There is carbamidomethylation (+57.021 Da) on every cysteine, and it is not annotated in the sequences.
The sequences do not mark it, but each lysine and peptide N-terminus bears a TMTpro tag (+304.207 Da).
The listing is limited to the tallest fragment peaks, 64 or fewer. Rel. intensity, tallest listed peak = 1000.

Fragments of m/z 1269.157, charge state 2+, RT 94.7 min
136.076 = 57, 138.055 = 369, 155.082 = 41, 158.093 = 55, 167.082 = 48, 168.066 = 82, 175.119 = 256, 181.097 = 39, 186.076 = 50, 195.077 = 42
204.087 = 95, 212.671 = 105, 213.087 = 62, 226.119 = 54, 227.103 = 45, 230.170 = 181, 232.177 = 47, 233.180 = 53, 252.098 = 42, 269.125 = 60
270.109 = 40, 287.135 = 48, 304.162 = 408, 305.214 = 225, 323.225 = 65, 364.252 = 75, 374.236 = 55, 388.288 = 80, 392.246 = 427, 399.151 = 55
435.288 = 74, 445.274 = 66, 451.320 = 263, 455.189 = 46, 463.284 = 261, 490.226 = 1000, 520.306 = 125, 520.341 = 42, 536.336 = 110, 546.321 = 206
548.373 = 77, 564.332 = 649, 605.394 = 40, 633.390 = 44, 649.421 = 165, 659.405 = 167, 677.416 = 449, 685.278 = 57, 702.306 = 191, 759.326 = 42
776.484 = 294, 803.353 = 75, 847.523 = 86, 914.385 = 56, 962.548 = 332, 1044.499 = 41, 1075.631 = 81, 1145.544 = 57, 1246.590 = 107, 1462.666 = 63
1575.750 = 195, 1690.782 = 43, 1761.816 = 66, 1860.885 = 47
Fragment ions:
175.119	y(1)
304.162	y(2)
490.226	y(4)
702.306	y(6)
803.353	y(7)
1044.499	y(9)
1145.544	y(10)
1246.590	y(11)
1462.666	y(13)
1575.750	y(14)
1690.782	y(15)
1761.816	y(16)
1860.885	y(17)
392.246	b(1)
463.284	b(2)
564.332	b(3)
677.416	b(4)
776.484	b(5)
847.523	b(6)
962.548	b(7)
1075.631	b(8)
158.093	y(1)-NH3
287.135	y(2)-NH3
685.278	y(6)-NH3
914.385	y(8)-NH3
445.274	b(2)-H2O
546.321	b(3)-H2O
659.405	b(4)-H2O
364.252	a(1)
435.288	a(2)
536.336	a(3)
649.421	a(4)
213.087	int PD
270.109	int PDG
399.151	int PDGE
305.214	intact tag
Interpretation: SATIVADLSETTIQTPDGEER (99%)
Theoretical neutral mass: 2536.2829 Da | Cleavages seen: 16 of 20 | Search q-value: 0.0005 | Protein: Aladin (Aaas, P58742) | Protein's organism: Mus musculus | Order taken from the database: S9-E10, I13-Q14, P16-D17, G18-E19

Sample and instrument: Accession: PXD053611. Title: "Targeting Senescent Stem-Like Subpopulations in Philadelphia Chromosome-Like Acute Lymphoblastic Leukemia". Species of origin: Mus musculus. Sample details: run type: fraction series; material: leukemia cells from xenograft; health: CRLF2-rearranged Ph-like B-cell acute lymphoblastic leukemia; treatment: ruxolitinib in vivo; extract: TiO2 phosphopeptide enrichment; mixed channels: ruxolitinib 0, 3, 7, 28, 56 days in two xenograft models; fraction: 18. Enzyme used for proteolysis: trypsin. The instrument was Q Exactive HF, and the fragmentation method was HCD.